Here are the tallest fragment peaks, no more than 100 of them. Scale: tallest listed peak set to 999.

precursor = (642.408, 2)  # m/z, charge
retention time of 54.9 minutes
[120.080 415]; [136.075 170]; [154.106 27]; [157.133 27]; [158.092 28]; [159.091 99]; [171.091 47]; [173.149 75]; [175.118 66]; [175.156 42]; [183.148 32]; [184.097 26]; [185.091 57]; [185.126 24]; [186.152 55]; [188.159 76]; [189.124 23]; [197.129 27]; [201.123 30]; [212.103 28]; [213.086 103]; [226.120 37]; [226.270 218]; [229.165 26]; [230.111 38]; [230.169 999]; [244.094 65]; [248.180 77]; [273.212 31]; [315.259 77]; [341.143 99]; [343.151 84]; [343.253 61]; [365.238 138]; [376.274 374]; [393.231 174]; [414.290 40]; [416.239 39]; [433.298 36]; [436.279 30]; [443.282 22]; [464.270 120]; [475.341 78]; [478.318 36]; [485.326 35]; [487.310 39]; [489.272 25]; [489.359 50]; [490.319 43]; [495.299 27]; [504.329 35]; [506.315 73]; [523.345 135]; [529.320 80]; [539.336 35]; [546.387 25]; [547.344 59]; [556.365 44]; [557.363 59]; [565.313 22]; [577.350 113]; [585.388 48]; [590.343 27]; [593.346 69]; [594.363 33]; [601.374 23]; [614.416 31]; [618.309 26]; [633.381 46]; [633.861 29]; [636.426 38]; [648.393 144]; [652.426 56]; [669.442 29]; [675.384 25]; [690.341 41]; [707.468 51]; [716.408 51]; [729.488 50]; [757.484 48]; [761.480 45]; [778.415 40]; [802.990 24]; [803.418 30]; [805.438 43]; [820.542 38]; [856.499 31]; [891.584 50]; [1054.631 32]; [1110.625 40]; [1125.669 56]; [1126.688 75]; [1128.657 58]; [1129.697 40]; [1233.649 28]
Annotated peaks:
376.274: y1 +K(tmt)
523.345: y2 +F
636.426: y3 +I
707.468: y4 +A
820.542: y5 +L
891.584: y6 +A
393.231: b1 +(tmt)-Y
464.270: b2 +A
577.350: b3 +L
648.393: b4 +A
761.480: b5 +I
506.315: y2-NH3
365.238: a1
436.279: a2
120.080: imm. F
136.075: imm. Y
230.169: whole tag
Candidate peptides:
#1 (tmt)-YALAIFK(tmt) [confident, 99%]
Mods: a TMT 6/10/11-plex tag on the N-terminus and a TMT 6/10/11-plex tag on K7 | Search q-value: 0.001 | Protein match: TBC1 domain family member 2A (TBC1D2, Q9BYX2) | Taxon: Homo sapiens | Residues whose order the peaks leave open: none

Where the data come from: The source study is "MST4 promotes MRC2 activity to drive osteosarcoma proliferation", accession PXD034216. The sample was prepared from Homo sapiens. Recorded for this sample: strain: SaOS-2; material: osteosarcoma cells; tmt mix: MST4 overexpression and empty vector control, three replicates each. The peptides come from proteins digested with trypsin. The mass spectrometer used was Orbitrap Fusion, with HCD as the fragmentation method.